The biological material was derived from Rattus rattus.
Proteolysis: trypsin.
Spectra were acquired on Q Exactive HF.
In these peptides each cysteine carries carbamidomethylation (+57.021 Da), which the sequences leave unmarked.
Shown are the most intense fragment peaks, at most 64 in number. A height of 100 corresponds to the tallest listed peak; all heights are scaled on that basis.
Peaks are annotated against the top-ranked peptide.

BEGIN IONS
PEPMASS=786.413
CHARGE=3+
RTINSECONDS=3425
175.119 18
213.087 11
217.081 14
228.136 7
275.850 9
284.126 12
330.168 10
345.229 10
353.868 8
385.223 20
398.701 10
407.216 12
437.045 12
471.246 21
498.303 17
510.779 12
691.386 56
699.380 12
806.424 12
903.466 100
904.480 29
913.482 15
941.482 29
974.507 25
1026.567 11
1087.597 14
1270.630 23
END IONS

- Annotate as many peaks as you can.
  175.119 is y1, 213.087 is int PD, 217.081 is int SE, 284.126 is int APD, 330.168 is int ISE, 345.229 is y3, 385.223 is b3, 398.701 is b7-NH3^2, 407.216 is b7^2, 471.246 is b8^2, 498.303 is b4, 691.386 is y6, 699.380 is b6, 806.424 is y7, 903.466 is y8, 913.482 is a8, 941.482 is b8, 974.507 is y9, 1087.597 is y10, 1270.630 is b11

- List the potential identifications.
  RLDLSNNQISELAPDAFQGLR
Probability correct: 0.99
Could also be: nothing close

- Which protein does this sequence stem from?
  Slit homolog 2 protein (Slit2, Q9WVC1, Rattus norvegicus), residues 332 to 352.